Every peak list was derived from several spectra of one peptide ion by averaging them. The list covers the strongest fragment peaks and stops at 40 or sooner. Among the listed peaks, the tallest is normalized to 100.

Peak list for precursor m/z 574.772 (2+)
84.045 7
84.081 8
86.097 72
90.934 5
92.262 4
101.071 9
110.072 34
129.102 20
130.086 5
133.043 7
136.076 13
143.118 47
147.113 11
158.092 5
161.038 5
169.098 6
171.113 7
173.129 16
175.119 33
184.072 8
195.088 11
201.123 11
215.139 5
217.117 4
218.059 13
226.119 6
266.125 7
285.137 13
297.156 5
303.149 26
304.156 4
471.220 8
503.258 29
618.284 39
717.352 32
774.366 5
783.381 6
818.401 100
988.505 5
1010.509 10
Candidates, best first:
- C[+57.0215]GITVDQAER (prob. 99%)
Chemical formula: C45H77N15O18S
Calculated mass: 1147.5292 Da
Share of listed intensity explained: 71%
Organism: Escherichia coli
Stretches of unproven order: Q7-E9
Interpreted peaks: y1+ (175.119) | y4+ (503.258) | y5+ (618.284) | y6+ (717.352) | y7+ (818.401) | y9+ (988.505) | b2+ (218.059) | y1-NH3+ (158.092) | a1+ (133.043) | a3+ (303.149) | int(GI-CO) (143.118) | int(GI) (171.113) | int(TV-CO) (173.129) | int(TV) (201.123) | int(IT) (215.139) | imm(E-H2O) (84.045) | imm(L/I) (86.097) | imm(Q) (101.071) | a3+ 13C (304.156)

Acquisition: The sample was obtained from Escherichia coli. The fragmentation method was HCD.